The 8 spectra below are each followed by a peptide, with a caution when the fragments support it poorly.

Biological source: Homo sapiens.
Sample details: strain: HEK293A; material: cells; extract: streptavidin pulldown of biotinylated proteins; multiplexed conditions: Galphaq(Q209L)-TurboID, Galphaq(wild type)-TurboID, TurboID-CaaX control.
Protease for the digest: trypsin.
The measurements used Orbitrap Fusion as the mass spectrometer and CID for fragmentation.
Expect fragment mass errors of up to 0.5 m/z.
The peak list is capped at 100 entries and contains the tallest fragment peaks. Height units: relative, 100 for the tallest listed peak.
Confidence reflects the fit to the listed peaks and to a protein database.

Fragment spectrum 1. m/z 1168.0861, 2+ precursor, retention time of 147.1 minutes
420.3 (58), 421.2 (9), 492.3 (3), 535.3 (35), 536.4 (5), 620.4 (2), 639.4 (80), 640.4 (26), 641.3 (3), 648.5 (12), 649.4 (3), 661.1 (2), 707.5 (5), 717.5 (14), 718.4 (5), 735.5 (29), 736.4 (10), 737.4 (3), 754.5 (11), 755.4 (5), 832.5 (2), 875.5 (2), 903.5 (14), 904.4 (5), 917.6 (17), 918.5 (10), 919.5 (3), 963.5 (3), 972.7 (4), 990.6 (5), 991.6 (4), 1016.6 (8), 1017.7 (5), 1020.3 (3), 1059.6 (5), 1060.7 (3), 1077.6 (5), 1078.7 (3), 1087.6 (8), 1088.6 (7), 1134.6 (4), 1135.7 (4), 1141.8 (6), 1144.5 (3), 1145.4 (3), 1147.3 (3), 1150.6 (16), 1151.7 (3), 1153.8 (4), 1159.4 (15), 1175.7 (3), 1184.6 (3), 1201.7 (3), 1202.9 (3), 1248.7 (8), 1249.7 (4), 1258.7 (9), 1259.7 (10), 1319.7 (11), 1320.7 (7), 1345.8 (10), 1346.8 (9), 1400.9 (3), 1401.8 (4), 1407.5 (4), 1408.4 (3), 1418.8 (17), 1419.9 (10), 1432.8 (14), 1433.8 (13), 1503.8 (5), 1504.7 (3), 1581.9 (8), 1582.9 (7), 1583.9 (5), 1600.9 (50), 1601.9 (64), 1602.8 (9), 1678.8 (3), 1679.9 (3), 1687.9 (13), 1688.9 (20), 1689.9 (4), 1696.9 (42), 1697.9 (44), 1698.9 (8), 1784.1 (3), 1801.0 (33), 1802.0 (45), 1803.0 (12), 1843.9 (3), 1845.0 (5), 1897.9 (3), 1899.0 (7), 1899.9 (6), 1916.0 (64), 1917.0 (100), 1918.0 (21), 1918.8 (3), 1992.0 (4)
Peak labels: 492.3 [y4] | 639.4 [y5] | 754.5 [y6] | 917.6 [y7] | 1016.6 [y8] | 1087.6 [y9] | 1201.7 [y10] | 1258.7 [y11] | 1345.8 [y12] | 1432.8 [y13] | 1503.8 [y14] | 1600.9 [y15] | 1687.9 [y16] | 1801.0 [y17] | 1916.0 [y18] | 420.3 [b1] | 535.3 [b2] | 648.5 [b3] | 735.5 [b4] | 832.5 [b5] | 903.5 [b6] | 990.6 [b7] | 1077.6 [b8] | 1134.6 [b9] | 1248.7 [b10] | 1319.7 [b11] | 1418.8 [b12] | 1581.9 [b13] | 1696.9 [b14] | 1843.9 [b15] | 1184.6 [y10-NH3] | 1897.9 [y18-H2O] | 1899.0 [y18-NH3] | 717.5 [b4-H2O] | 972.7 [b7-H2O] | 1059.6 [b8-H2O] | 1400.9 [b12-H2O] | 1401.8 [b12-NH3] | 1678.8 [b14-H2O] | 1679.9 [b14-NH3] | 620.4 [a3] | 707.5 [a4] | 875.5 [a6] | 1159.4 [p-H2O++] | 421.2 [b1 M+1] | 536.4 [b2 M+1] | 640.4 [y5 M+1] | 649.4 [b3 M+1] | 755.4 [y6 M+1] | 904.4 [b6 M+1] | 918.5 [y7 M+1] | 991.6 [b7 M+1] | 1017.7 [y8 M+1] | 1078.7 [b8 M+1] | 1249.7 [b10 M+1] | 1320.7 [b11 M+1] | 1346.8 [y12 M+1] | 1419.9 [b12 M+1] | 1433.8 [y13 M+1] | 1504.7 [y14 M+1] | 1697.9 [b14 M+1] | 1802.0 [y17 M+1] | 1845.0 [b15 M+1] | 1899.9 [y18-NH3 M+1]
Best hit: (tmtpro)-N(deam)DLSPASSGNAVYDFFIGR [98%]
Monoisotopic mass: 2334.1453 Da; Cleavages seen: 15 of 18

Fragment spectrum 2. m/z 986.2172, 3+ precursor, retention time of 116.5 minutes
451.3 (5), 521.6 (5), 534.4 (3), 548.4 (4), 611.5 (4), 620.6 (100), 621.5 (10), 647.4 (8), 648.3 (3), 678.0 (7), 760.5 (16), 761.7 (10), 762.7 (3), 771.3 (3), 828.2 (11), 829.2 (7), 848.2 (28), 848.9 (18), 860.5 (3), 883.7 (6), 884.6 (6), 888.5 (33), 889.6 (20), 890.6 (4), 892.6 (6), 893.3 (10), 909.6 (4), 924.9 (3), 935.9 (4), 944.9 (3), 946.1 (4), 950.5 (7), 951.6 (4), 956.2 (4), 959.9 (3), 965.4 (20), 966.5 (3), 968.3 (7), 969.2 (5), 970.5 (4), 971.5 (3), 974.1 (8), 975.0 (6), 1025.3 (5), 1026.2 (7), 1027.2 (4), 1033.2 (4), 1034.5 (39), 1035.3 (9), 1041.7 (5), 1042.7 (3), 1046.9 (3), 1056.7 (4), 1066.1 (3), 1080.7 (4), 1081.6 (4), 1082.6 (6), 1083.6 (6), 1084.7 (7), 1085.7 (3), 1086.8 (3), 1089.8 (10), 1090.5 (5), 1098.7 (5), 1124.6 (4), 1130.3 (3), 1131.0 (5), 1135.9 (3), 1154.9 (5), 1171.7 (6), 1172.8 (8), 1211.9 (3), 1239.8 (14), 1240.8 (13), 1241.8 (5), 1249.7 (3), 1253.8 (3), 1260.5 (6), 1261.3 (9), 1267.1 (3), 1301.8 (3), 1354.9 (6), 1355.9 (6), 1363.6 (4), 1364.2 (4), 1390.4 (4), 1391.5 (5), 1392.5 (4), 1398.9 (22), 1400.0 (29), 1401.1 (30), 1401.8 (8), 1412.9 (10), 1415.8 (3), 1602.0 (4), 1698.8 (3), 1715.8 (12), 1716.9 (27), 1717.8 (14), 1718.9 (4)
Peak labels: 451.3 [y1] | 883.7 [y2] | 1041.7 [y4] | 1239.8 [y6] | 620.6 [y6++] | 1354.9 [y7] | 893.3 [y10++] | 950.5 [y11++] | 1034.5 [y13++] | 1098.7 [y14++] | 1211.9 [y16++] | 534.4 [b2] | 647.4 [b3] | 760.5 [b4] | 888.5 [b5] | 1056.7 [b7] | 1171.7 [b8] | 1415.8 [b10] | 1602.0 [b11] | 1716.9 [b12] | 1089.8 [y14-H2O++] | 648.3 [b3 M+1] | 889.6 [b5 M+1] | 1042.7 [y4 M+1] | 1240.8 [y6 M+1] | 1355.9 [y7 M+1] | 1717.8 [b12 M+1]
Best hit: (tmtpro)-TQLLQPADEN(deam)WDPTGTK(tmtpro)K(tmtpro) selected as M+1 [85%]
Monoisotopic mass: 2954.6171 Da; Cleavages seen: 12 of 17

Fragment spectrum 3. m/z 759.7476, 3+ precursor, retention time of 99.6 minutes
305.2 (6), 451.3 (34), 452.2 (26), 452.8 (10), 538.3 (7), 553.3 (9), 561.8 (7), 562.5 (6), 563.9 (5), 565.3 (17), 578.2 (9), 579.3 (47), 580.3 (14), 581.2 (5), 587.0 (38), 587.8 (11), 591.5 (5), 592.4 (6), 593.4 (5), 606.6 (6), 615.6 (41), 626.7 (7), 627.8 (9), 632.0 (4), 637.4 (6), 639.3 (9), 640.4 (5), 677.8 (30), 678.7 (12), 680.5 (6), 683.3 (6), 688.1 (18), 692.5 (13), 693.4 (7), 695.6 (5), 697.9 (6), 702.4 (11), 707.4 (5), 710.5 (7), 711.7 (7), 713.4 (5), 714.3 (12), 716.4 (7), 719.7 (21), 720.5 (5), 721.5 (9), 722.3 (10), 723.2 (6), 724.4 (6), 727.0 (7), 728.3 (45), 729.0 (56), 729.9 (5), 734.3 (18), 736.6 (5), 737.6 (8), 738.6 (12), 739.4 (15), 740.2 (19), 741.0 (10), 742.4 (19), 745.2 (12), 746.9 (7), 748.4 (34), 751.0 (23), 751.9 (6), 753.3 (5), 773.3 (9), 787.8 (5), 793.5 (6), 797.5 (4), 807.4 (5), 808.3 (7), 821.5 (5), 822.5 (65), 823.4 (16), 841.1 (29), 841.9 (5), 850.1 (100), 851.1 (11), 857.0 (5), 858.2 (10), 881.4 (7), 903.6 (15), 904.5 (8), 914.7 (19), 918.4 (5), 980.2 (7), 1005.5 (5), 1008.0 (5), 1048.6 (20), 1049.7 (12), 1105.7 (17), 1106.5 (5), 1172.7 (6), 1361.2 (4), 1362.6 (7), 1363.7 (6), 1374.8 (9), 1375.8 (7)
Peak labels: 579.3 [y2] | 692.5 [y3] | 903.6 [y5] | 1172.7 [y8] | 587.0 [y8++] | 615.6 [y9++] | 728.3 [y11++] | 592.4 [b3] | 822.5 [b5] | 1048.6 [b7] | 1105.7 [b8] | 553.3 [b8++] | 1374.8 [b11] | 688.1 [b11++] | 850.1 [b14++] | 841.1 [b14-H2O++] | 451.3 [y1 or a2] | 580.3 [y2 M+1] | 823.4 [b5 M+1] | 904.5 [y5 M+1] | 1049.7 [b7 M+1] | 1106.5 [b8 M+1] | 1375.8 [b11 M+1]
Best hit: (tmtpro)-SSITEPEGPN(deam)GPNIQK(tmtpro) [95%]
Monoisotopic mass: 2276.2145 Da; Cleavages seen: 7 of 15

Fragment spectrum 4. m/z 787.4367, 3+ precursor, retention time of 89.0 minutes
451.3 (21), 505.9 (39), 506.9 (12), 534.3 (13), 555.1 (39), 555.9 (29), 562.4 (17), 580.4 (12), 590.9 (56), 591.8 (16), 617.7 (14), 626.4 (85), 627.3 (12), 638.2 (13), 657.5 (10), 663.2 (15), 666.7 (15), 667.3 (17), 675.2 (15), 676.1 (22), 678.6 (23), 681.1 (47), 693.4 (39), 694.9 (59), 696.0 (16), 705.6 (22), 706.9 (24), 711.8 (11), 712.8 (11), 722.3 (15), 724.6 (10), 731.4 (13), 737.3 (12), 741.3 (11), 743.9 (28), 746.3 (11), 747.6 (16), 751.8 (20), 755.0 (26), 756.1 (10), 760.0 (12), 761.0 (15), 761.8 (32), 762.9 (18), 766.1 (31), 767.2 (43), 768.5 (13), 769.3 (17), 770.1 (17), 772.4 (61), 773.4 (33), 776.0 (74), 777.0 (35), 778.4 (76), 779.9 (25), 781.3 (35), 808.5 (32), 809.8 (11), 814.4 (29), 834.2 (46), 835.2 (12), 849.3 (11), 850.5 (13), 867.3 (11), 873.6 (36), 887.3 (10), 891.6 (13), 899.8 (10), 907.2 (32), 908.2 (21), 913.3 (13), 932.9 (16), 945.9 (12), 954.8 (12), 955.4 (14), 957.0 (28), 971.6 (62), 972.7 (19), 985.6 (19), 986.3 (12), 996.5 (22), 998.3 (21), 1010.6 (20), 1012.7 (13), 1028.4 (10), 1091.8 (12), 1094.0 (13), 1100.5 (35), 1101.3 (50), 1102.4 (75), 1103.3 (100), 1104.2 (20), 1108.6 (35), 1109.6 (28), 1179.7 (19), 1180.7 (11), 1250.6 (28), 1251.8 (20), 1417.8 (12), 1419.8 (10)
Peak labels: 451.3 [y1] | 693.4 [y3] | 808.5 [y4] | 971.6 [y5] | 1108.6 [y6] | 1179.7 [y7] | 1250.6 [y8] | 743.9 [y10++] | 899.8 [y13++] | 562.4 [b3] | 873.6 [b6] | 1010.6 [b7] | 505.9 [b7++] | 590.9 [b9++] | 694.9 [b11++] | 834.2 [b13++] | 534.3 [a3 or y11+++] | 555.1 [y6++ or b8++] | 781.3 [p-H2O+++] | 972.7 [y5 M+1]
Best hit: (tmtpro)-SGLTPLHVAAHYDNQK(tmtpro) selected as M+1 [90%]
Monoisotopic mass: 2358.2941 Da; Cleavages seen: 10 of 15

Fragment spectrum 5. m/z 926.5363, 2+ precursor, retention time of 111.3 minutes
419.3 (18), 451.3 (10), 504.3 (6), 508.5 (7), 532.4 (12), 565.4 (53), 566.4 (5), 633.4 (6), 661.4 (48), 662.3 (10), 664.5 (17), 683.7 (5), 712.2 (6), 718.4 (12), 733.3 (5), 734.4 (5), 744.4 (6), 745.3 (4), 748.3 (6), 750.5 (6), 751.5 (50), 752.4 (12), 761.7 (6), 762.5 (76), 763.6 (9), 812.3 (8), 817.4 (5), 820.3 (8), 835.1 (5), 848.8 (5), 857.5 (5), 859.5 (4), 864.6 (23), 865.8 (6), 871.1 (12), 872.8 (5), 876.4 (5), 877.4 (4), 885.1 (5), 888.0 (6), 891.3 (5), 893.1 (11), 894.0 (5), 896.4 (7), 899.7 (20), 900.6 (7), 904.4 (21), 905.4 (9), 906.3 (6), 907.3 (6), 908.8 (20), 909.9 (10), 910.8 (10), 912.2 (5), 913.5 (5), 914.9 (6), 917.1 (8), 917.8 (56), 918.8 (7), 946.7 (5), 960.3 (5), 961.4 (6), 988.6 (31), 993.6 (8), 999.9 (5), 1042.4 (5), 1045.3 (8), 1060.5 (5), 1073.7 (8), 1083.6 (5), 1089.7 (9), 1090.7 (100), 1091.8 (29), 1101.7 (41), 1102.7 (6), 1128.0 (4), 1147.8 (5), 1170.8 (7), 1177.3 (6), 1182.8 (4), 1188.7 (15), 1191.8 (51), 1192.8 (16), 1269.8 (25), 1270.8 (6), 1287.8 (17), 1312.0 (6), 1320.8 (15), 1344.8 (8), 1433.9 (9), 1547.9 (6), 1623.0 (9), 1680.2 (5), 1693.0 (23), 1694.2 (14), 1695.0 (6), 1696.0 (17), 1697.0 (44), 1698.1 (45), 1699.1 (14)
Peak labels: 451.3 [y1] | 508.5 [y2] | 565.4 [y3] | 664.5 [y4] | 751.5 [y5] | 864.6 [y6] | 993.6 [y7] | 1090.7 [y8] | 1191.8 [y9] | 1320.8 [y10] | 1433.9 [y11] | 419.3 [b1] | 532.4 [b2] | 661.4 [b3] | 762.5 [b4] | 859.5 [b5] | 988.6 [b6] | 1101.7 [b7] | 1188.7 [b8] | 1287.8 [b9] | 1344.8 [b10] | 744.4 [b4-H2O] | 1083.6 [b7-H2O] | 1170.8 [b8-H2O] | 1269.8 [b9-H2O] | 504.3 [a2] | 633.4 [a3] | 917.8 [p-H2O++] | 566.4 [y3 M+1] | 662.3 [b3 M+1] | 752.4 [y5 M+1] | 763.6 [b4 M+1] | 865.8 [y6 M+1] | 1091.8 [y8 M+1] | 1102.7 [b7 M+1] | 1192.8 [y9 M+1]
Best hit: (tmtpro)-NLETPEISVGGK(tmtpro) [99%]
Monoisotopic mass: 1851.0599 Da; Cleavages seen: 11 of 11; Cleavage: one end was not made by the enzyme

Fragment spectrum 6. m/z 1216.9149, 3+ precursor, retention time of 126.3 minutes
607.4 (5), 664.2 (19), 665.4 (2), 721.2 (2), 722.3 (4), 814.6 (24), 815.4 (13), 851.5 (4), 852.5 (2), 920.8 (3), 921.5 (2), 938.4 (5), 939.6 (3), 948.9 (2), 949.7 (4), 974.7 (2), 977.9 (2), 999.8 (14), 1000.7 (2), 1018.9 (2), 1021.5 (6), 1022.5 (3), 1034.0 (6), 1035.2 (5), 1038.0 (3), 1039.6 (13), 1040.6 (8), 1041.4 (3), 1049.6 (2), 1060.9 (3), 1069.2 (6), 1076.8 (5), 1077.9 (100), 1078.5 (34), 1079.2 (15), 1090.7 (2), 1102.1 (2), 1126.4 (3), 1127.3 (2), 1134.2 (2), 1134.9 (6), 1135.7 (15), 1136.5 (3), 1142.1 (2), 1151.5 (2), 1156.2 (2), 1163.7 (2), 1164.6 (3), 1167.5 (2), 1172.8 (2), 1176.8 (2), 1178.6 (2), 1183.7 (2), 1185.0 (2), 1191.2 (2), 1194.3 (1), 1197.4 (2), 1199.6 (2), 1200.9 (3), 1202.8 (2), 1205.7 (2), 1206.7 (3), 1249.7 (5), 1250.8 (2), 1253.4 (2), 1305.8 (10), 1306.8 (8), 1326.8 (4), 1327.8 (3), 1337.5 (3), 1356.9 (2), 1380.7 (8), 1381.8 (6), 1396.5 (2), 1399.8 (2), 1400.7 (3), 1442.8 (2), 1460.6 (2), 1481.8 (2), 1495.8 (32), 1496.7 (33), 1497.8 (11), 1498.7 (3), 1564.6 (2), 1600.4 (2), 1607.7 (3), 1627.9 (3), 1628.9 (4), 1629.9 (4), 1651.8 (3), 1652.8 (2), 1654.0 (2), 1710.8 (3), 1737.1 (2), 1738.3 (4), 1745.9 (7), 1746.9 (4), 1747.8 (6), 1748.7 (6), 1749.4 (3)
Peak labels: 607.4 [y2] | 1076.8 [y6] | 1163.7 [y7] | 1326.8 [y8] | 664.2 [y8++] | 1627.9 [y11] | 814.6 [y11++] | 999.8 [y15++] | 1077.9 [y17++] | 1305.8 [y21++] | 1399.8 [y23++] | 851.5 [b5] | 938.4 [b6] | 1039.6 [b7] | 1136.5 [b8] | 1249.7 [b9] | 1380.7 [b10] | 1495.8 [b11] | 1651.8 [b13] | 1021.5 [b7-H2O] | 852.5 [b5 M+1] | 1040.6 [b7 M+1] | 1250.8 [b9 M+1] | 1327.8 [y8 M+1] | 1381.8 [b10 M+1] | 1496.7 [b11 M+1] | 1628.9 [y11 M+1] | 1652.8 [b13 M+1]
Best hit: (tmtpro)-MSAQESTPIMN(deam)GVTGPDGEDYSPWADRK(tmtpro) [90%]
Monoisotopic mass: 3647.7369 Da; Cleavages seen: 13 of 27

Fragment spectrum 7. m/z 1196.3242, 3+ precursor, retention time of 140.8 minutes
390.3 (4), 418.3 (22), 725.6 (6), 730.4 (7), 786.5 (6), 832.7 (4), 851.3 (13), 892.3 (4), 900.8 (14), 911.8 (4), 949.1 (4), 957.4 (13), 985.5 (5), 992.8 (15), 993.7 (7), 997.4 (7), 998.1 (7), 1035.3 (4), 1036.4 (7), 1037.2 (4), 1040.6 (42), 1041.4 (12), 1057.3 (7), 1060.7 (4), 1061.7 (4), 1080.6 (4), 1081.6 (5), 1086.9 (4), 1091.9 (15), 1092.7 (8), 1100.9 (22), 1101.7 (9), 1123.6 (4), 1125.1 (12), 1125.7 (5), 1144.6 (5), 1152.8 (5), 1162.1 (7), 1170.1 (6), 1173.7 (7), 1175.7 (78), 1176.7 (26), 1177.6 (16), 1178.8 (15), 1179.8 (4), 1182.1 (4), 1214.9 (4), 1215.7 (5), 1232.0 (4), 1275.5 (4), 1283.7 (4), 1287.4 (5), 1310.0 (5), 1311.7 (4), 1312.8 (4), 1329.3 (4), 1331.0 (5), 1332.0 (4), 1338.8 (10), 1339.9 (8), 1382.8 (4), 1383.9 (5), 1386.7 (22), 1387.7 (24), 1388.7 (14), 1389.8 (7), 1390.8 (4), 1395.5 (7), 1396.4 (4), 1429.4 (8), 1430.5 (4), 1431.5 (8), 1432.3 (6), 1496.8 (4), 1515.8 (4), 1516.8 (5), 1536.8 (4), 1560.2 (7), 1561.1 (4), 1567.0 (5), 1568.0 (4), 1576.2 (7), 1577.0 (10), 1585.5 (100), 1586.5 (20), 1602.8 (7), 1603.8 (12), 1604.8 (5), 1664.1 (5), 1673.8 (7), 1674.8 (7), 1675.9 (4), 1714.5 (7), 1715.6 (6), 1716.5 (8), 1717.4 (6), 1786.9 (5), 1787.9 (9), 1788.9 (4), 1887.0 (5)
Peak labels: 730.4 [y6] | 1386.7 [y12] | 1515.8 [y13] | 1602.8 [y14] | 1673.8 [y15] | 1786.9 [y16] | 1125.1 [y20++] | 1536.8 [y28++] | 1585.5 [y29++] | 418.3 [b1] | 725.6 [b4] | 1123.6 [b8] | 1338.8 [b10] | 900.8 [b14++] | 957.4 [b15++] | 1100.9 [b18++] | 1429.4 [b24++] | 390.3 [a1] | 992.8 [y27+++ or b16++] | 1387.7 [y12 M+1] | 1674.8 [y15 M+1]
Best hit: (tmtpro)-LPPLPSLTSQPHQ(deam)VLASEPIPFSDLQQVSR [45%]; else (tmtpro)-LPPLPSLTSQPHQVLASEPIPFSDLQ(deam)QVSR [5%]; else (tmtpro)-LPPLPSLTSQPHQVLASEPIPFSDLQQ(deam)VSR [5%]

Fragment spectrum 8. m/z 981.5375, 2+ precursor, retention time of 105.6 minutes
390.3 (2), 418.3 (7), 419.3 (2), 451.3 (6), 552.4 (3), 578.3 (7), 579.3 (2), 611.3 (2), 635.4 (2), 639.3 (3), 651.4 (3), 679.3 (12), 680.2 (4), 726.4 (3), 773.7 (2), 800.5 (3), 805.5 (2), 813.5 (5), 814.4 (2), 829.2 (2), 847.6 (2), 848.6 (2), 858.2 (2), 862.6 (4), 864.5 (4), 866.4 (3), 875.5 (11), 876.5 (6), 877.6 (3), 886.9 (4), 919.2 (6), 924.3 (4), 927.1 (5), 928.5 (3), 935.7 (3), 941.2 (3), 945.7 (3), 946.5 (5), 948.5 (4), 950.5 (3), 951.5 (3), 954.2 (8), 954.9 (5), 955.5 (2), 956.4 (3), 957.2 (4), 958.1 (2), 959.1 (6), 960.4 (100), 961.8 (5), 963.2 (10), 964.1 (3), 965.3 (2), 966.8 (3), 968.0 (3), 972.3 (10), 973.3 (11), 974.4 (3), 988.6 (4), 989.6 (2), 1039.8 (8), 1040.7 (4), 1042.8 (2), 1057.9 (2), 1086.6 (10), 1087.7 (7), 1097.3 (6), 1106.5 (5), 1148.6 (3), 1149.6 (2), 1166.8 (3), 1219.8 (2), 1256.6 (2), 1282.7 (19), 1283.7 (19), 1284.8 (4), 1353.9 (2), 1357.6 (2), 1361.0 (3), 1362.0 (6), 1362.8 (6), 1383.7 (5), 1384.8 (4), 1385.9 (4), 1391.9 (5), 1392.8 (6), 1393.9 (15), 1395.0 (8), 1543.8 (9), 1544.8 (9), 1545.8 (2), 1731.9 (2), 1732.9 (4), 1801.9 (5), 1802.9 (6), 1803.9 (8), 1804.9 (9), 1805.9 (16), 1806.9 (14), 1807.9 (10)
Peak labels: 451.3 [y1] | 552.4 [y2] | 639.3 [y3] | 726.4 [y4] | 813.5 [y5] | 973.3 [y6] | 1086.6 [y7] | 1282.7 [y9] | 1383.7 [y10] | 1543.8 [y11] | 418.3 [b1] | 578.3 [b2] | 679.3 [b3] | 875.5 [b5] | 988.6 [b6] | 1148.6 [b7] | 955.5 [y6-H2O] | 956.4 [y6-NH3] | 390.3 [a1] | 651.4 [a3] | 847.6 [a5] | 972.3 [p-H2O++] | 419.3 [b1 M+1] | 579.3 [b2 M+1] | 680.2 [b3 M+1] | 814.4 [y5 M+1] | 876.5 [b5 M+1] | 974.4 [y6 M+1] | 989.6 [b6 M+1] | 1087.7 [y7 M+1] | 1149.6 [b7 M+1] | 1283.7 [y9 M+1] | 1384.8 [y10 M+1] | 1544.8 [y11 M+1]
Best hit: (tmtpro)-LC(cam)TPVIC(cam)SSSTK(tmtpro) selected as M+1 [99%]
Monoisotopic mass: 1960.0619 Da; Cleavages seen: 10 of 11